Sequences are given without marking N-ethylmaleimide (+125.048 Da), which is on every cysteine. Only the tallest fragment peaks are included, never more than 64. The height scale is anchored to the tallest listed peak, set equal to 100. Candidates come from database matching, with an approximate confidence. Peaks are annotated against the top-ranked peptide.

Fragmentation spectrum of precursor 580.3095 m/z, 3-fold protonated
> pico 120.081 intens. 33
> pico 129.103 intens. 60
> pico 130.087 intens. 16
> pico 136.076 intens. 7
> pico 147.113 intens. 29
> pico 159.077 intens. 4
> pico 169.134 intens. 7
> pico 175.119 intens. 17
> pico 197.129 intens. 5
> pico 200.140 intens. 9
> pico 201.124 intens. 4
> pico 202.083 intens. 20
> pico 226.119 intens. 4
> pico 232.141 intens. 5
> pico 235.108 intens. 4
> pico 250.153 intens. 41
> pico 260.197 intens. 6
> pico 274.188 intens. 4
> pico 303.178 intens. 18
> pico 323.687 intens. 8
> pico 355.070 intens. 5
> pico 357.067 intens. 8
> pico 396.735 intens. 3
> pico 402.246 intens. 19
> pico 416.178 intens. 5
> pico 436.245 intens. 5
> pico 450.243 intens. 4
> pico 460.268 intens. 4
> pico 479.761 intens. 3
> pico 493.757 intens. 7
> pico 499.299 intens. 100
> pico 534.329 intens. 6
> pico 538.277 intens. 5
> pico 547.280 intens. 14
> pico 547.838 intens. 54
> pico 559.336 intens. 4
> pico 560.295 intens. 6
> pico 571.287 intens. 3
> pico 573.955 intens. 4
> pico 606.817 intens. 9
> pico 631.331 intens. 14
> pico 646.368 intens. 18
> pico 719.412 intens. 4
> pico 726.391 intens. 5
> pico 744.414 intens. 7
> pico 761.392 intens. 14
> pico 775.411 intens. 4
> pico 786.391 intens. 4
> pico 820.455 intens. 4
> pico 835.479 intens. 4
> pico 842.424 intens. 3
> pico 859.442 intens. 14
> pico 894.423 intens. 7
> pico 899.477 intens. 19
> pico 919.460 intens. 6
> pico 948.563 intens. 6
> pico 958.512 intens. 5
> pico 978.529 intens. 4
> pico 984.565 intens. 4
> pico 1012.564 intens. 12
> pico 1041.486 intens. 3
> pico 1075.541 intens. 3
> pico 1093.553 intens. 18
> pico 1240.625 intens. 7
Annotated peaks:
120.081	Imm-F
136.076	Imm-Y
159.077	int(TG)
169.134	int(PV-CO)
175.119	y1
197.129	int(PV)
200.140	b2
201.124	int(VT)
232.141	y2
250.153	y5^2
303.178	y3
323.687	y6^2
402.246	y4
499.299	y5
538.277	b10-H2O^2
547.280	b10^2
560.295	y11^2
646.368	y6
719.412	b6
761.392	y7
820.455	b7
919.460	y9
978.529	b9
1075.541	b10-H2O
1093.553	b10
1240.625	b11
Peptide call: AKYKEVTGTDFPVAGR (confidence 98%)
Modified residues: none
Monoisotopic mass: 1737.9050 Da
Precursor error: +1.0 ppm
Share of listed intensity explained: 50%
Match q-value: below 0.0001
Neutral mass: 1737.907 Da
Residues the ladder does not order: A1-K2, Y3-E5, G8-T9

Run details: The sample originates from Drosophila melanogaster. The sample: strain: S2R+; material: cells; genotype: control knockdown (lacZ dsRNA). Digestion protease: trypsin. Instrument used: Q Exactive Plus. Fragmentation used: HCD.